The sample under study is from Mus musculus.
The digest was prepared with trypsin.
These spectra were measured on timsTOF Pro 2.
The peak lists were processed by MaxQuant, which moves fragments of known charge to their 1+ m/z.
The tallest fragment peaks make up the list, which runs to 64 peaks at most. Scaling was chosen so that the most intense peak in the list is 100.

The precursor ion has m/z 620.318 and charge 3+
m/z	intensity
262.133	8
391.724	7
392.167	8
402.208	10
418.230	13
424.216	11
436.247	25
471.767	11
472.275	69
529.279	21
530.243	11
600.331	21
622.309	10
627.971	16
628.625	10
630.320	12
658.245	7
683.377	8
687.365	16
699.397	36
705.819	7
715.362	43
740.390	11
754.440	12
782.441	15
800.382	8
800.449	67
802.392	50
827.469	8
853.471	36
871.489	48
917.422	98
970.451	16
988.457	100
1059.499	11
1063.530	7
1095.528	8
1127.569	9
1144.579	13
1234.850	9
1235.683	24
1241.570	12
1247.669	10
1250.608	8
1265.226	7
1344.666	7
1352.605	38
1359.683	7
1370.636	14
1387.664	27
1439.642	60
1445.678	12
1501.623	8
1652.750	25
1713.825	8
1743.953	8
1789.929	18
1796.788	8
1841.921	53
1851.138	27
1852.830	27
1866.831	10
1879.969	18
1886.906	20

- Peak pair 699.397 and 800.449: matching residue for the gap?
  Gap: 101.052 | Match: threonine (T) | Residue mass: 101.048

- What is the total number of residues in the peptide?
  17 amino acid residues.

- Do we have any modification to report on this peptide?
  None to report.

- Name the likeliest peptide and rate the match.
  IKTELNTAADSDQPLDK, probability 0.99

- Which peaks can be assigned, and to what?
  y5	600.33
y6	715.36
y7	802.39
y8	917.42
y9	988.46
y10	1059.50
y10(2+)	530.24
b4	472.28
b6	699.40
b7	800.45
b8	871.49
b8(2+)	436.25
b9(2+)	471.77
b10(2+)	529.28
b11	1144.58
b13	1387.66
y9-H2O	970.45
y15-H2O(2+)	800.38
b7-H2O	782.44
b7-H2O(2+)	391.72
b8-H2O	853.47
b11-NH3	1127.57
b13-NH3	1370.64

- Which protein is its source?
  PAX3- and PAX7-binding protein 1 (Paxbp1, P58501), residues 150 to 166.

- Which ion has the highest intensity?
  m/z 988.457 represents y9, namely the last 9 residues (ADSDQPLDK), charge 1+.

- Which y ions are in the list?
  y5, y6, y7, y8, y9 and y10.